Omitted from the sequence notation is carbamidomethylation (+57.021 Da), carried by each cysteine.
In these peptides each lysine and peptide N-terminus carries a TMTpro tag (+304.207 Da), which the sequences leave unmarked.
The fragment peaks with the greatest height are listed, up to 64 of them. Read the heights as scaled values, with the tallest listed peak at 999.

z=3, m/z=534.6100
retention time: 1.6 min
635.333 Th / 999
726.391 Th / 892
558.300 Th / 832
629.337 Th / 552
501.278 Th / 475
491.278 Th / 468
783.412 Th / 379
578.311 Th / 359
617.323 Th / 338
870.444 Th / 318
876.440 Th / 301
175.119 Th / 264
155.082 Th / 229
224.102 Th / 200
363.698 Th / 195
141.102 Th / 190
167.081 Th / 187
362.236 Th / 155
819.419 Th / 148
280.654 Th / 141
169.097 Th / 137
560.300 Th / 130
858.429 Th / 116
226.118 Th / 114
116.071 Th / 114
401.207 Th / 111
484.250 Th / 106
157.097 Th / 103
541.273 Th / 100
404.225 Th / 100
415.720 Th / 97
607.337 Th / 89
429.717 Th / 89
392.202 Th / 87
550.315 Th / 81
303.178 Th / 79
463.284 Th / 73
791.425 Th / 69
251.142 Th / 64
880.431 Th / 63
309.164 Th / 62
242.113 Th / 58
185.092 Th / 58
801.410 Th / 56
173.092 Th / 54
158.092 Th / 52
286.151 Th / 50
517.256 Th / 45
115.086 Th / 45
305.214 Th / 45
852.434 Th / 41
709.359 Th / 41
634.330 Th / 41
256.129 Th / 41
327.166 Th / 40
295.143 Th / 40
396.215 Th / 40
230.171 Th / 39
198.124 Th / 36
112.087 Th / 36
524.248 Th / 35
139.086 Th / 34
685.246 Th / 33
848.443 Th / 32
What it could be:
1. GESGPSGPAGPTGAR	0.99
PTMs: only the fixed ones | Chemical formula: C60[13C]7H109N19[15N]2O24 | Theoretical neutral mass: 1600.8130 Da | Precursor mass error: -3.0 ppm | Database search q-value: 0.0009 | Taxon: Homo sapiens | Measured neutral mass: 1600.808 Da | Stretches of unproven order: G13-A14
Identified fragments: 112.087 (imm R-NH3), 141.102 (internal-PA-CO), 155.082 (internal-GP), 157.097 (internal-PS-CO), 158.092 (y1-NH3), 167.081 (internal-PS-H2O), 169.097 (internal-PA), 175.119 (y1), 185.092 (internal-PS), 224.102 (internal-SGP-H2O), 226.118 (internal-GPA), 242.113 (internal-SGP), 251.142 (y5^2), 256.129 (internal-GPT), 286.151 (y3-NH3), 303.178 (y3), 305.214 (tag ion), 327.166 (internal-AGPT), 362.236 (b1), 363.698 (y8^2), 404.225 (y4), 463.284 (a2), 484.250 (y11^2), 491.278 (b2), 501.278 (y5), 541.273 (y6-NH3), 550.315 (a3), 558.300 (y6), 560.300 (b3-H2O), 578.311 (b3), 607.337 (a4), 617.323 (b4-H2O), 629.337 (y7), 635.333 (b4), 709.359 (y8-NH3), 726.391 (y8), 783.412 (y9), 791.425 (a6), 801.410 (b6-H2O), 819.419 (b6), 848.443 (a7), 852.434 (y10-H2O), 858.429 (b7-H2O), 870.444 (y10), 876.440 (b7)

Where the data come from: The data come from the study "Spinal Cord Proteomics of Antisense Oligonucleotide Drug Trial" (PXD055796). The sample derives from Homo sapiens. The protease used was trypsin. Setup: Orbitrap Astral, HCD.